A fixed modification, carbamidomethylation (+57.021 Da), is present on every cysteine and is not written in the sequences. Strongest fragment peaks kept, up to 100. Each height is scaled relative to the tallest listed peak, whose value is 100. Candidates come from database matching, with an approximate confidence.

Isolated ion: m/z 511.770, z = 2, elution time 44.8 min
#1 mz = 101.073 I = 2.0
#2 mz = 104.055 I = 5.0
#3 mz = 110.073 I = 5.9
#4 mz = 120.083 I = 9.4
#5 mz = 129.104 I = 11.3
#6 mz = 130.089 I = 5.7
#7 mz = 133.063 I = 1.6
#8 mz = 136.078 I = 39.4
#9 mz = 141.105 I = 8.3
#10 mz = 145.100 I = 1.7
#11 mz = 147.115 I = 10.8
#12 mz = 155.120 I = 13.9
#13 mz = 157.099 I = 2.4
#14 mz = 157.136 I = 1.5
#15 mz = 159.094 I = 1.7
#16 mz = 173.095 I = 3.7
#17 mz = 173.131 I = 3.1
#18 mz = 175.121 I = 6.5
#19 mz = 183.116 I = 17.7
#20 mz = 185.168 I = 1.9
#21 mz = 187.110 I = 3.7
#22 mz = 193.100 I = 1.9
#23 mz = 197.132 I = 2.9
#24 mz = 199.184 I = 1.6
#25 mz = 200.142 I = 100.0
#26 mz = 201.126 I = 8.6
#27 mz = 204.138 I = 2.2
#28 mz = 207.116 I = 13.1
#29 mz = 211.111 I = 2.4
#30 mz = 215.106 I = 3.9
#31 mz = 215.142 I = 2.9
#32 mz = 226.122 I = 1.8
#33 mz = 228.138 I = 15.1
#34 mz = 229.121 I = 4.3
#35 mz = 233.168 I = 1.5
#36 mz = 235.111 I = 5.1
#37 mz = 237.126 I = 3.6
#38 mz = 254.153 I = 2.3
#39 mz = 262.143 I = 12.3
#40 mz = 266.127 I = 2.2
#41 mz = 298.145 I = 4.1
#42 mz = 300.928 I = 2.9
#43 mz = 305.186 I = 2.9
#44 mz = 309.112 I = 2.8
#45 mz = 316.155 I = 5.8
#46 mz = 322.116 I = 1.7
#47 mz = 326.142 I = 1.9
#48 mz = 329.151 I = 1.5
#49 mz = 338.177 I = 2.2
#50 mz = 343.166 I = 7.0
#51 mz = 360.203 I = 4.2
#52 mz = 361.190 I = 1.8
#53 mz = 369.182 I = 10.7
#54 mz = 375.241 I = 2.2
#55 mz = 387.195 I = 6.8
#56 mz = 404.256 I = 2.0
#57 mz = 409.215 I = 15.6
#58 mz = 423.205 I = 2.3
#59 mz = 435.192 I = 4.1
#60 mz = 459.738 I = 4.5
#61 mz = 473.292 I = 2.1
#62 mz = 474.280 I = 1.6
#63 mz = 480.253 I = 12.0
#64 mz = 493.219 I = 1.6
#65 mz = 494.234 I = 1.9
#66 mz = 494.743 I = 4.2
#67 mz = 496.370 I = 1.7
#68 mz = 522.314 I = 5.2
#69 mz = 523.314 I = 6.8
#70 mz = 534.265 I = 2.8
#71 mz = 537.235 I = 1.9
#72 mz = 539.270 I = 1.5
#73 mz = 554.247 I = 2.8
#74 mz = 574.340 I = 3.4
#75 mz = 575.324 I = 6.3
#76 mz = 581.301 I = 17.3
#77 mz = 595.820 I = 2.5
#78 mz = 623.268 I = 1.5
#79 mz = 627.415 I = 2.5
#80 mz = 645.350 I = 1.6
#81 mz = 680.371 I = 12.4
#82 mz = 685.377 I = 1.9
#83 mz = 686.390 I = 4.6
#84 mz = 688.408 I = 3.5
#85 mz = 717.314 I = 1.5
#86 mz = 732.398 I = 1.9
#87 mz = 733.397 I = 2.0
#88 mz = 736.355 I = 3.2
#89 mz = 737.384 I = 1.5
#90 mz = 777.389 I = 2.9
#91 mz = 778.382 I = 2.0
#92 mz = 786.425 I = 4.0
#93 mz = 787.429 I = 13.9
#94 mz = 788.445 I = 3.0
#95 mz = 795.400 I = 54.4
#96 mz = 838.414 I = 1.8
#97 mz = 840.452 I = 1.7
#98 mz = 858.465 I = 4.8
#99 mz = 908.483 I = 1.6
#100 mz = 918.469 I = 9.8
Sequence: NIDVTAFDK
Confidence: 99%
PTMs: none | Elemental formula: C45H71N11O16 | Calculated mass: 1021.5080 Da | Explained intensity: 56% | Cleavages seen: 8 of 8 | Protein's organism: Brochothrix thermosphacta | Order not fixed by the main ion series: none
Annotation: 120.083 = immonium F | 129.104 = y1-H2O | 130.089 = y1-NH3 | 145.100 = int(TA-CO) | 147.115 = y1 | 173.095 = int(TA) | 173.131 = int(VT-CO) | 183.116 = int(VT-H2O) | 187.110 = int(DV-CO) | 200.142 = a2 | 201.126 = int(VT) | 211.111 = b2-NH3 | 215.106 = int(DV) | 228.138 = b2 | 229.121 = int(ID) | 262.143 = y2 | 298.145 = int(DVT-H2O) | 316.155 = int(DVT) | 326.142 = b3-NH3 | 343.166 = b3 | 387.195 = int(DVTA) | 409.215 = y3 | 435.192 = int(TAFD) | 480.253 = y4 | 581.301 = y5 | 680.371 = y6 | 777.389 = y7-H2O | 795.400 = y7 | 908.483 = y8

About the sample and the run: Experimental condition: material: bacterial cells; medium: meat simulation medium; time: exponential growth phase. Digestion enzyme: trypsin. Instrument and fragmentation method: Q Exactive HF-X, HCD.